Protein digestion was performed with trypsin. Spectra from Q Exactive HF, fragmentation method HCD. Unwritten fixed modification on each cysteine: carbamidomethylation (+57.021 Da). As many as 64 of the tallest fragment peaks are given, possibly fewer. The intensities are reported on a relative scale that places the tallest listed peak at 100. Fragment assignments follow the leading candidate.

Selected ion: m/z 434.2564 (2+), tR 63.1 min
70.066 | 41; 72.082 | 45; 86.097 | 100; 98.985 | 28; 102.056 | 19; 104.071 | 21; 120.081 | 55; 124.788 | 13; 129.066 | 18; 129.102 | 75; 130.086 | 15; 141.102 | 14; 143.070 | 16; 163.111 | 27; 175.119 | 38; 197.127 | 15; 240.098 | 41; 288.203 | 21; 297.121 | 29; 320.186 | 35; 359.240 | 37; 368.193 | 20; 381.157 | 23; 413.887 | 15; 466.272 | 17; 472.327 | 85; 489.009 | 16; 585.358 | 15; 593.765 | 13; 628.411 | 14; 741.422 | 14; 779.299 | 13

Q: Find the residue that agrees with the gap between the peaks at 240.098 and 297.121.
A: Subtraction gives 57.023, which matches the residue mass of glycine (G) (57.021).

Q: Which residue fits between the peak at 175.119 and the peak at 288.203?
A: They sit 113.084 apart, and that matches leucine or isoleucine (L/I) (residue mass 113.084).

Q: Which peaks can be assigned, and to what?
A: [(175.12, "y1"), (288.20, "y2"), (359.24, "y3"), (472.33, "y4"), (628.41, "y6"), (240.10, "b2"), (297.12, "b3"), (72.08, "imm(V)"), (86.10, "imm(L/I)")]

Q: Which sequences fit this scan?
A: [Gln->pyro-Glu]-QQGVLALR - firm, 99%